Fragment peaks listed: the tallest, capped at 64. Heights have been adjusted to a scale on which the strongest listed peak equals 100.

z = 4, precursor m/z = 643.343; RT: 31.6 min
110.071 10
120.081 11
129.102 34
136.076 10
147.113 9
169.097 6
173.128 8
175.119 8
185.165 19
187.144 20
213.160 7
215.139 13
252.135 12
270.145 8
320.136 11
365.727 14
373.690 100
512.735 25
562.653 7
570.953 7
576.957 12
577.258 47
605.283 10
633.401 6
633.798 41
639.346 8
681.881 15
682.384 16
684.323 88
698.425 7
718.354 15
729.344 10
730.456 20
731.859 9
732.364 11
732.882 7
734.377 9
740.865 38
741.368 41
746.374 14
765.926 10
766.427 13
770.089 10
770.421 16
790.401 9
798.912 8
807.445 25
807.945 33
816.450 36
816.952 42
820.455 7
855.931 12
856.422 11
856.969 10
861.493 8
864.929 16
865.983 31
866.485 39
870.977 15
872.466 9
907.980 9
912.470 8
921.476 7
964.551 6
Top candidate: SIERLVYLEGIEKSPEFKSMSK (probable)
PTMs: none
Elemental formula: C115H188N28O36S
Calculated mass: 2569.3462 Da
Matched intensity: 13%
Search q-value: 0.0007
Source protein: Small ribosomal subunit protein uS2 (rpsB, B2UPX6)
Protein positions: 110-131
Protein's organism: Akkermansia muciniphila
Residues whose order the peaks leave open: S1-V6, G10-K13, S14-P15, E16-S21
Peak assignments:
129.102,y(1)-H2O
766.427,b(13)++ iso1
120.081,F immonium
856.422,y(7)
765.926,b(13)++
136.076,Y immonium
790.401,y(14)-NH3++
734.377,y(13)++
147.113,y(1)
798.912,y(14)++
861.493,b(7)
173.128,a(2)
698.425,b(6)

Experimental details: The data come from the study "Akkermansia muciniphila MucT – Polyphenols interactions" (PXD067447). The sample was obtained from Akkermansia muciniphila ATCC BAA-835. The study examines how the gut bacterium Akkermansia muciniphila MucT adapts at the proteome level to dietary proanthocyanidins, with attention to iron acquisition and xenosiderophore uptake. Cultures were grown in basal medium with cranberry PACs, grape skin PACs, urolithin A or a vehicle control, in triplicate, and harvested after 12 and 21 hours. Recorded for this sample: strain: MucT (ATCC BAA-835); material: cells; medium: basal medium; treatment: vehicle control; time: 12 h. Peptides were generated by digestion with trypsin. Fragment spectra were generated by HCD and measured on Orbitrap Exploris 480.